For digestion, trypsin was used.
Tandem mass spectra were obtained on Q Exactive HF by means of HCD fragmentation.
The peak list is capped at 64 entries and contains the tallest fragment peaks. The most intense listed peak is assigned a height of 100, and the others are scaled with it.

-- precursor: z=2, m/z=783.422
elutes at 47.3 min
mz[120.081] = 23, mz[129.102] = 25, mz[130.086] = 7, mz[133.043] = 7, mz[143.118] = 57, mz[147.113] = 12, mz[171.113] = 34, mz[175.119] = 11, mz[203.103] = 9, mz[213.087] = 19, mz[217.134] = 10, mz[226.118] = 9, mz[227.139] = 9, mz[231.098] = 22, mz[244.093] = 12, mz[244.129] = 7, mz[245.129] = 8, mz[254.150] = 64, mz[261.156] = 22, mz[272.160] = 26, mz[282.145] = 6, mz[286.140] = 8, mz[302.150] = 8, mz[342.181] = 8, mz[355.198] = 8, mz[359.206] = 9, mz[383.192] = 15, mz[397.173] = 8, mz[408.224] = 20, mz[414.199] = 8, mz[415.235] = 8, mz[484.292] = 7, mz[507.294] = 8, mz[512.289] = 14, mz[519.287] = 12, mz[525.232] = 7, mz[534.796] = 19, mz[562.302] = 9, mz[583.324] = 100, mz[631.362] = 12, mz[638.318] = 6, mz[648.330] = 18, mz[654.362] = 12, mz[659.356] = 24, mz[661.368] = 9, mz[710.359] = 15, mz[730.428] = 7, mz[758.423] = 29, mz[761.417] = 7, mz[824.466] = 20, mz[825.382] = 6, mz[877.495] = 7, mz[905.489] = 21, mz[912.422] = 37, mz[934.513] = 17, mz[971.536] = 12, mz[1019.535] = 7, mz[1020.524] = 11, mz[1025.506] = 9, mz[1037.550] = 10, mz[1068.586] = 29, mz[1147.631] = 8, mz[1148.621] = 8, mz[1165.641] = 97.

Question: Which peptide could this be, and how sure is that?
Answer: GITEPPFGLFVFNK - 0.99

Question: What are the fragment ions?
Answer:
mz,ion
120.081,imm F
129.102,y1-H2O
130.086,y1-NH3
143.118,a2
147.113,y1
171.113,b2
203.103,TE-CO internal
213.087,TE-H2O internal
217.134,PF-CO internal
231.098,TE internal
244.129,y2-NH3
245.129,PF internal
254.150,b3-H2O
261.156,y2
272.160,b3
302.150,PFG internal
342.181,PPF internal
383.192,b4-H2O
408.224,y3
415.235,PFGL internal
507.294,y4
512.289,PPFGL internal
534.796,y9²⁺
562.302,PFGLF internal
583.324,y10²⁺
654.362,y5
659.356,PPFGLF internal
661.368,PFGLFV internal
824.466,y7
971.536,y8
1068.586,y9
1148.621,y10-NH3
1165.641,y10